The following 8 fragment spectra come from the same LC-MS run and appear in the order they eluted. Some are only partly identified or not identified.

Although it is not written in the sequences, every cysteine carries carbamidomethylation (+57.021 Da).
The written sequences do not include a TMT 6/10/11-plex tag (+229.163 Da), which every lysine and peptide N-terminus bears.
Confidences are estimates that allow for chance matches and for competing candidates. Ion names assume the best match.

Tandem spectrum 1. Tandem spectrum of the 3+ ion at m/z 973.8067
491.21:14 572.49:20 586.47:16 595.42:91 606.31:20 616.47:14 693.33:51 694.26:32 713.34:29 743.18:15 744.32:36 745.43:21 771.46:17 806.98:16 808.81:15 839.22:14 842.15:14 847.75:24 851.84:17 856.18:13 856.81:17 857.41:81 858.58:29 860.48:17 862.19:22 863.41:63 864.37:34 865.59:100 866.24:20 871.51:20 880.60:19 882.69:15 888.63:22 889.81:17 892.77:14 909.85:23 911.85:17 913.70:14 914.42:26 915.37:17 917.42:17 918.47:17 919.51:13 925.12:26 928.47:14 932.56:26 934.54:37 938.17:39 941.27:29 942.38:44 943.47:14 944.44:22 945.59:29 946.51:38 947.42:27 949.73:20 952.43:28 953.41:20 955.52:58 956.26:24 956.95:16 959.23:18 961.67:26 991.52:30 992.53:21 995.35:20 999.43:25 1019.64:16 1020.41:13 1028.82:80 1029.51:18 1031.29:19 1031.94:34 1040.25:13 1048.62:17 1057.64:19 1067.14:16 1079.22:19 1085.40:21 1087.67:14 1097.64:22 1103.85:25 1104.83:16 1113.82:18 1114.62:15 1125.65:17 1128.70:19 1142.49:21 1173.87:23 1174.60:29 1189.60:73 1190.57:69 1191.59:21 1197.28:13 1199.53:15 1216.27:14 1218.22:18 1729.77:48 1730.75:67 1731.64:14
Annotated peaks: 491.21 y2 +DK, 606.31 y3 +D, 693.33 y4 +S, 863.41 y6 +GI, 934.54 y7 +A, 991.52 y8 +G, 1189.60 y10 +PT, 595.42 y10++, 860.48 y15++, 1031.94 y21++, 857.41 b6, 1142.49 b11, 1199.53 b12 +G, 1729.77 b17, 865.59 b17++, 1028.82 b21++, 955.52 b19-H2O++, 1019.64 b21-H2O++, 744.32 b5 or b15++, 914.42 b7 or b18++, 917.42 y17++ or y7-NH3, 858.58 b6 M+1, 864.37 y6 M+1, 992.53 y8 M+1, 1190.57 y10 M+1
Candidates: {"SDLAQLGGGGGGGDDNEPTGAGISDDK via the M+1 peak": "very strong"}
Molecular formula: C113[13C]8H194N32[15N]2O49
Explained intensity: 41%
Cleavages seen: 10 of 26
Protein match: Deoxynucleotidyltransferase terminal-interacting protein 2 (Dnttip2, Q8R2M2)

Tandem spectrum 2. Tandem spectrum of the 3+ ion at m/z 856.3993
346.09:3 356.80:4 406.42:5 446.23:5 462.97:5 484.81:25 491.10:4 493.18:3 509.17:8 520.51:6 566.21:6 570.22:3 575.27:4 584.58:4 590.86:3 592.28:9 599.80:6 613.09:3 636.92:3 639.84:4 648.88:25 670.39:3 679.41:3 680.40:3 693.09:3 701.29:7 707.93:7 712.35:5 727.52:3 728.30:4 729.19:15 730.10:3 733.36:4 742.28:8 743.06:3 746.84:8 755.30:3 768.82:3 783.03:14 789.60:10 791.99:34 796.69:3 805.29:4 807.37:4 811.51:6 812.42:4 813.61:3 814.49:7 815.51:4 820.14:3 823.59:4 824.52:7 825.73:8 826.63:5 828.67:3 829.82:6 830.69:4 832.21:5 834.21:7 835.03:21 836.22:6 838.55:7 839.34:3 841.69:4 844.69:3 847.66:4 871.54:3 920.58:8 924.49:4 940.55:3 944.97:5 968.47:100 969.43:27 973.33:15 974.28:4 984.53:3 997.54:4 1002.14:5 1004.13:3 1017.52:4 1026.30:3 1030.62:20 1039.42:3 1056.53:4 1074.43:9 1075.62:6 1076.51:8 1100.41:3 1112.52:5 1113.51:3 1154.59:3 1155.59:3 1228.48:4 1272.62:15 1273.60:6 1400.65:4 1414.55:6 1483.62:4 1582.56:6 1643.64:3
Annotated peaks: 679.41 y5, 1056.53 y8 +DN[Deamidated]F, 1228.48 y10 +DG, 1400.65 y12 +GD, 1643.64 y14 +DQ, 446.23 b2 +TD, 575.27 b3 +E, 712.35 b4 +H, 811.51 b5 +V, 670.39 b10++, 871.54 b14++, 944.97 b15++ +F, 812.42 b5 M+1
Candidates: {"TDEHVIDQGDDGDN[Deamidated]FYVIER": "weak"}

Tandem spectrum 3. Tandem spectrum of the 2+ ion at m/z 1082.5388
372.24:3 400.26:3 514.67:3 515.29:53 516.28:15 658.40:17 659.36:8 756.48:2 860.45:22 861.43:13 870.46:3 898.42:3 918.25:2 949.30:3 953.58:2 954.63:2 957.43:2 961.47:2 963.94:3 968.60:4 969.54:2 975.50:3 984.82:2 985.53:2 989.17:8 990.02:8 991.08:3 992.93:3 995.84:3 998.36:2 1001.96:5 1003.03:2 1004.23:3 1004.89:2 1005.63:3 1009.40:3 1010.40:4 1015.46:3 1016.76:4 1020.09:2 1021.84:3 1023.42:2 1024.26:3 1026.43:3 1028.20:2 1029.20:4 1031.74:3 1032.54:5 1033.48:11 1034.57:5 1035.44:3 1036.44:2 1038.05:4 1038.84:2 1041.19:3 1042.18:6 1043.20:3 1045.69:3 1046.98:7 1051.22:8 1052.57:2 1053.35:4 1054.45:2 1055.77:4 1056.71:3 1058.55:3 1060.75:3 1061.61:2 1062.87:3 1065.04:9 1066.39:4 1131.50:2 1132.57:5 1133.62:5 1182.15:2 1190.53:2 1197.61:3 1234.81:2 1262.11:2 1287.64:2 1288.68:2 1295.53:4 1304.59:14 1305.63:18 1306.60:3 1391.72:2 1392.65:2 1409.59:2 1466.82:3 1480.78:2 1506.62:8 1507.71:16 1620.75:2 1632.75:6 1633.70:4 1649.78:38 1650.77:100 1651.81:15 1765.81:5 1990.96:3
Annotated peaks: 658.40 y5, 860.45 y7 +SD, 975.50 y8 +D, 1032.54 y9 +G, 1131.50 y10 +V, 1649.78 y15, 400.26 b2 +GI, 515.29 b3 +D, 756.48 b6 +PSG, 870.46 b7 +N, 1033.48 b8 +Y, 1132.57 b9 +V, 1304.59 b11 +GD, 1506.62 b13 +SD, 957.43 y8-H2O, 1632.75 y15-NH3, 1287.64 b11-NH3, 372.24 a2, 516.28 b3 M+1, 659.36 y5 M+1, 861.43 y7 M+1, 1034.57 b8 M+1, 1133.62 b9 M+1, 1633.70 y15-NH3 M+1
Candidates: {"GIDPSGNYVGDSDLQLER": "very strong"}
Molecular formula: C89[13C]4H147N24[15N]O34
Explained intensity: 40%
Cleavages seen: 9 of 17
Protein match: Tubulin beta-3 chain (Tubb3, Q9ERD7)
Specificity: one end was not made by the enzyme

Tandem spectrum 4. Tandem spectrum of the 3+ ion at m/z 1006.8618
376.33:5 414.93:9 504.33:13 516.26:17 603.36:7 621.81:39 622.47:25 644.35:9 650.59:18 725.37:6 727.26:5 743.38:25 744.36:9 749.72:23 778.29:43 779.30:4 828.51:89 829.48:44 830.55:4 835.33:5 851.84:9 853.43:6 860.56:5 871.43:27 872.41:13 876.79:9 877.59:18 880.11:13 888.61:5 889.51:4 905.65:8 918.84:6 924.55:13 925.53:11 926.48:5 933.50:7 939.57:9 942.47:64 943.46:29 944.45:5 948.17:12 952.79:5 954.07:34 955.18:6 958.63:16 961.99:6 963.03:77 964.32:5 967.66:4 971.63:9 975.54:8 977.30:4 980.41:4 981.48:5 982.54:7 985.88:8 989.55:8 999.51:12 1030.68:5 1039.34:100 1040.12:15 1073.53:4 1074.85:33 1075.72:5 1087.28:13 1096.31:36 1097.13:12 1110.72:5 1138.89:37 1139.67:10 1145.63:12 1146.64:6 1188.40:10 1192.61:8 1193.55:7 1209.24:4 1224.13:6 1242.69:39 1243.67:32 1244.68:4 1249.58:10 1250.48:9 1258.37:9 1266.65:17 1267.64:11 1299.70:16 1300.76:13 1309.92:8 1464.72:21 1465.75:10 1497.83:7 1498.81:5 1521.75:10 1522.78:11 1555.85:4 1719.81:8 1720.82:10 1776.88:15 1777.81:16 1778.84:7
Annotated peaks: 376.33 y1 +K, 504.33 y3 +GA, 603.36 y4 +V, 828.51 y7 +PGA, 414.93 y7++, 975.54 y8 +F, 1145.63 y10 +P[Oxidation]G, 1242.69 y11 +P, 621.81 y11++, 1299.70 y12 +G, 650.59 y12++, 1497.83 y14 +PT, 778.29 y15++ +G, 876.79 y17++ +PT, 905.65 y18++ +G, 961.99 y19++ +P[Oxidation], 1039.34 y21++ +GP, 1074.85 y22++ +A, 1138.89 y24++ +GA, 1188.40 y25++ +V, 1224.13 y26++ +A, 1309.92 y28++ +DG, 516.26 b3 +GND, 644.35 b5 +GA, 743.38 b6 +V, 871.43 b8 +GA, 942.47 b9 +A, 999.51 b10 +G, 1266.65 b13 +PP[Oxidation]G, 1464.72 b15 +PT, 1521.75 b16 +G, 1719.81 b18 +PT, 860.56 b18++, 1776.88 b19 +G, 1096.31 b23++, 1258.37 b27++, 958.63 y8-NH3, 725.37 b6-H2O, 853.43 b8-H2O, 924.55 b9-H2O, 981.48 b10-H2O, 982.54 b10-NH3, 1192.61 b12-NH3, 880.11 b19-H2O++, 1087.28 b23-H2O++, 744.36 b6 M+1, 829.48 y7 M+1, 872.41 b8 M+1, 943.46 b9 M+1, 1146.64 y10 M+1, 1193.55 b12-NH3 M+1, 1243.67 y11 M+1, 1267.64 b13 M+1, 1300.76 y12 M+1, 1465.75 b15 M+1, 1498.81 y14 M+1, 1522.78 b16 M+1, 1720.82 b18 M+1, 1777.81 b19 M+1
Candidates: {"GNDGAVGAAGPP[Oxidation]GPTGPTGPP[Oxidation]GFPGAVGAK": "weak", "GNDGAVGAAGP[Oxidation]PGPTGPTGPP[Oxidation]GFPGAVGAK": "very weak"}
The fragments leave the site open.

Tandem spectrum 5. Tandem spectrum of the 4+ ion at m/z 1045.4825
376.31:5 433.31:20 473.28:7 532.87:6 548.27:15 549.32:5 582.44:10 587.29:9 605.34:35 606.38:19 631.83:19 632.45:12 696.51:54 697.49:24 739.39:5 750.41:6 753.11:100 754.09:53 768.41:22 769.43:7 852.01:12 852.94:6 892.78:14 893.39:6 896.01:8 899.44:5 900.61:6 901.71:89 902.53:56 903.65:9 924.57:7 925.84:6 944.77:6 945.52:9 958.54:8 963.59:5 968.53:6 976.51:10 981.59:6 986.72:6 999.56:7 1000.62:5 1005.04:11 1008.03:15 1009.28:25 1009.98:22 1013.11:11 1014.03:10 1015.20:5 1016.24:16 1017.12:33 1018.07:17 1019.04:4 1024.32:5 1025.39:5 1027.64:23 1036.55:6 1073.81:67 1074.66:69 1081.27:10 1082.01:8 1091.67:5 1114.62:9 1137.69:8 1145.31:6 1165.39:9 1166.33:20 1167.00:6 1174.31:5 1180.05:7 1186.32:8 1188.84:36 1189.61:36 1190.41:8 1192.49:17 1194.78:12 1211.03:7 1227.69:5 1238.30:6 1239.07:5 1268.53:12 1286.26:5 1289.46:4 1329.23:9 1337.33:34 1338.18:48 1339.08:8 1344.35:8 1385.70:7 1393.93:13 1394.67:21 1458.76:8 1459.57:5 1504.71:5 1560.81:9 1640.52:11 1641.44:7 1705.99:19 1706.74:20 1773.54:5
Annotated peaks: 376.31 y1 +K, 433.31 y2 +G, 548.27 y3 +N[Deamidated], 605.34 y4 +G, 768.41 y5 +Y, 899.44 y6 +M, 896.01 y14++, 924.57 y15++ +G, 1016.24 y17++ +PS, 1081.27 y18++ +E, 1188.84 y20++ +SQ, 1238.30 y21++ +V, 1337.33 y23++ +PT, 1393.93 y24++ +L, 532.87 b8++, 582.44 b9++ +V, 631.83 b10++ +V, 696.51 b11++ +E, 1504.71 b12 +L, 753.11 b12++, 852.01 b14++ +PT, 901.71 b15++ +V, 1009.28 b17++ +SQ, 1073.81 b18++ +E, 1165.39 b20++ +PS, 1286.26 b23++ +GPS, 587.29 y4-H2O, 750.41 y5-H2O, 1036.55 a8, 549.32 y3 M+1, 769.43 y5 M+1
Candidates: {"RCSETGGSVVELPTVSQEPSGPSDSETDCMYGN[Deamidated]GK via the M+2 peak": "strong"}
Molecular formula: C165[13C]8H276N44[15N]2O67S3
Explained intensity: 43%
Cleavages seen: 18 of 34
Protein match: Plasminogen (Plg, P20918)

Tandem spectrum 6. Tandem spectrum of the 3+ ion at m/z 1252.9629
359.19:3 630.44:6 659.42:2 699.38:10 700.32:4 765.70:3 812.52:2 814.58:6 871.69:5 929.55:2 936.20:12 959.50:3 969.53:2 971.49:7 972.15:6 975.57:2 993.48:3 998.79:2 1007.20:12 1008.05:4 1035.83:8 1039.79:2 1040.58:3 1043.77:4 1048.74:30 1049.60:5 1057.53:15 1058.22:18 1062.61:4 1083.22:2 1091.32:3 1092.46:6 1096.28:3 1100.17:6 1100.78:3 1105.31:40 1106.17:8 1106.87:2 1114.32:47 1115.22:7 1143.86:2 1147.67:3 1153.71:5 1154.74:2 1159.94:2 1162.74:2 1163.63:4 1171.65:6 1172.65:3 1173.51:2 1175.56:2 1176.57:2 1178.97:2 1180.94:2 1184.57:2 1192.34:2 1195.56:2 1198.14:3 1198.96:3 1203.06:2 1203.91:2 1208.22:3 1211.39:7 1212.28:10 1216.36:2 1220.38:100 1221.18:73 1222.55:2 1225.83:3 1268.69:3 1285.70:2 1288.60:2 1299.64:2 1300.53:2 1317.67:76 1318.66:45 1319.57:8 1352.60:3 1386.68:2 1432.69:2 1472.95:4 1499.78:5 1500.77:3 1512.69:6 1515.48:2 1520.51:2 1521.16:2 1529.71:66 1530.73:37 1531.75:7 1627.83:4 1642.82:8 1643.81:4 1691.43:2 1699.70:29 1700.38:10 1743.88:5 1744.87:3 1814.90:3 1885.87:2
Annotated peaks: 359.19 y3 +PSR, 699.38 y6 +PQD, 812.52 y7 +L, 975.57 y8 +Y, 1062.61 y9 +S, 1163.63 y10 +T, 1317.67 y12 +PG, 659.42 y12++, 1432.69 y13 +D, 1529.71 y14 +P, 1642.82 y15 +L, 1743.88 y16 +T, 1814.90 y17 +A, 1885.87 y18 +A, 630.44 b3 +RED, 1171.65 b8, 1285.70 b9 +N, 1386.68 b10 +T, 1499.78 b11 +I, 1627.83 b12 +Q, 936.20 b14++ +NE, 971.49 b15++ +A, 1007.20 b16++ +A, 1057.53 b17++ +T, 1114.32 b18++ +L, 1220.38 b20++ +PD, 1472.95 b25++, 1699.70 b29++, 1299.64 y12-H2O, 1512.69 y14-NH3, 1048.74 b17-H2O++, 1105.31 b18-H2O++, 700.32 y6 M+1, 1172.65 b8 M+1, 1300.53 y12-H2O M+1, 1318.66 y12 M+1, 1500.77 b11 M+1, 1530.73 y14 M+1, 1643.81 y15 M+1, 1744.87 y16 M+1
Candidates: {"REDAITQQNTIQNEAATLPDPGTSYLPQDPSR via the M+1 peak": "very strong"}
Molecular formula: C156[13C]4H256N45[15N]O58
Explained intensity: 67%
Cleavages seen: 19 of 31
Protein match: PRKC apoptosis WT1 regulator protein (Pawr, Q925B0)

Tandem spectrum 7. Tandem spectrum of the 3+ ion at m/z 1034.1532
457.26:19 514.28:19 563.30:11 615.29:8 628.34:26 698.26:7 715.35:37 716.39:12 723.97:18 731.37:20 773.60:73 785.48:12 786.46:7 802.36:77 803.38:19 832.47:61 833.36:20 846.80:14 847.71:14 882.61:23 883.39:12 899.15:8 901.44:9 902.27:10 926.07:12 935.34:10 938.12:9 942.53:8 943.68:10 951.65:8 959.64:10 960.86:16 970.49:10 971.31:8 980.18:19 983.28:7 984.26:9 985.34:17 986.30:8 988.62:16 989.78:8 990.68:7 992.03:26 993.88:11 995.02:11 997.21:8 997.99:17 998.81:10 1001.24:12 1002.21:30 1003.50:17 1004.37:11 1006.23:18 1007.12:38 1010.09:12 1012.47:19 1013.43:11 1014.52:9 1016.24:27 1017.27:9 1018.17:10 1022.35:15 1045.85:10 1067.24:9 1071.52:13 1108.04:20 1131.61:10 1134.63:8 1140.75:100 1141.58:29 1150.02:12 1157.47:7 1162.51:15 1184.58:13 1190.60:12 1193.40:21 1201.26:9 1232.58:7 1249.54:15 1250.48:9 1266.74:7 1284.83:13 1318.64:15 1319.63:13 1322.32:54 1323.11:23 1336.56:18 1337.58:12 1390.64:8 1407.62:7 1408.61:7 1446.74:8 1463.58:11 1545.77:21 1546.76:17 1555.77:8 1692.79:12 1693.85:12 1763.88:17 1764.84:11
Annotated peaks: 457.26 y4, 514.28 y5 +G, 628.34 y6 +N, 715.35 y7 +S, 802.36 y8 +S, 901.44 y9 +V, 1162.51 y11 +CT, 1249.54 y12 +S, 1336.56 y13 +S, 1407.62 y14 +A, 1134.63 y21++, 563.30 b3 +ADM[Oxidation], 731.37 b5 +PA, 832.47 b6 +T, 1190.60 b9 +PNF, 1318.64 b10 +Q, 1446.74 b11 +Q, 1545.77 b12 +V, 773.60 b12++, 1692.79 b13 +F, 1763.88 b14 +A, 926.07 b15++ +S, 1150.02 b19++, 1322.32 b23++, 698.26 y7-NH3, 1232.58 y12-NH3, 1140.75 b19-H2O++, 882.61 b14++ or y17-H2O++, 716.39 y7 M+1, 803.38 y8 M+1, 833.36 b6 M+1, 1250.48 y12 M+1, 1319.63 b10 M+1, 1337.58 y13 M+1, 1408.61 y14 M+1, 1546.76 b12 M+1, 1693.85 b13 M+1, 1764.84 b14 M+1
Candidates: {"ADM[Oxidation]PATPNFQQVFASSCTVSSNGPGQR via the M+1 peak": "strong", "ADMP[Oxidation]ATPNFQQVFASSCTVSSNGPGQR via the M+1 peak": "very weak"}
The fragments leave the site open.
Molecular formula: C127[13C]4H204N37[15N]O45S2
Explained intensity: 51%
Cleavages seen: 17 of 26
Protein match: Tensin-3 (Tns3, Q5SSZ5)

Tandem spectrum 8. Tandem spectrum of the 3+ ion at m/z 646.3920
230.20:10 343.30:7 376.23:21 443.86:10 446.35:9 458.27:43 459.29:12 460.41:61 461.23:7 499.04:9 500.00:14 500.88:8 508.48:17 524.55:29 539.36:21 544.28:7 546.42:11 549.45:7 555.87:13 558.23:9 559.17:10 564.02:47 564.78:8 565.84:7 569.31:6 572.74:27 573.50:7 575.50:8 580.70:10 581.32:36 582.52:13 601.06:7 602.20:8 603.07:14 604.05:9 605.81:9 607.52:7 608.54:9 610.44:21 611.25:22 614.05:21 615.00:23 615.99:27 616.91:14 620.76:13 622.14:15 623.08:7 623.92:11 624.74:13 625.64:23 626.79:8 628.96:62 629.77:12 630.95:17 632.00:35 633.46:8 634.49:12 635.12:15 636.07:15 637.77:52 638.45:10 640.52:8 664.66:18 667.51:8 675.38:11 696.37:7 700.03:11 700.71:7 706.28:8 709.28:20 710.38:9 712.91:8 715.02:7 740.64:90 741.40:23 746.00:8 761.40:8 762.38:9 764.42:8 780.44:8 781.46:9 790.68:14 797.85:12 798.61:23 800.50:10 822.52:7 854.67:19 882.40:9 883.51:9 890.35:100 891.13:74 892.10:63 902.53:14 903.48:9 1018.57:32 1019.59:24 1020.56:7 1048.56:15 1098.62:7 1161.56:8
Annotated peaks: 376.23 y1 +K, 539.36 y2 +Y, 610.44 y3 +A, 709.28 y4 +V, 822.52 y5 +I, 1018.57 y7 +PV, 740.64 y11++, 343.30 b1 +L, 458.27 b2 +D, 706.28 b4 +TF, 460.41 b6++ +GR, 558.23 b8++ +PV, 615.00 b9++ +I, 664.66 b10++ +V, 700.03 b11++ +A, 781.46 b12++ +Y, 1098.62 b8-NH3, 549.45 b8-H2O++, 640.52 parent-H2O+++, 459.29 b2 M+1, 710.38 y4 M+1, 1019.59 y7 M+1
Candidates: {"LDTFGRPVIVAYK": "very strong"}
Molecular formula: C86[13C]8H151N19[15N]2O22
Explained intensity: 27%
Cleavages seen: 9 of 12
Protein match: Dolichyl-diphosphooligosaccharide--protein glycosyltransferase subunit 1 (Rpn1, Q91YQ5)
Specificity: one end was not made by the enzyme

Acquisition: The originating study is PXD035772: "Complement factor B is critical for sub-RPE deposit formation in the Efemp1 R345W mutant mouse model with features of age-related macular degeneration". Taxon: Mus musculus. The study tests whether alternative complement pathway factor B (Cfb) is needed for sub-RPE deposit formation in Efemp1 R345W knock-in mice, a model with features of age-related macular degeneration. Eye proteomes from aged mice of different genotypes were compared by TMT11 multiplexed quantitative proteomics. All runs are fractions of one pooled labelled sample. The peptides come from proteins digested with trypsin. Instrument = Orbitrap Fusion Lumos; fragmentation = CID. Fragment tolerance: 0.5 m/z.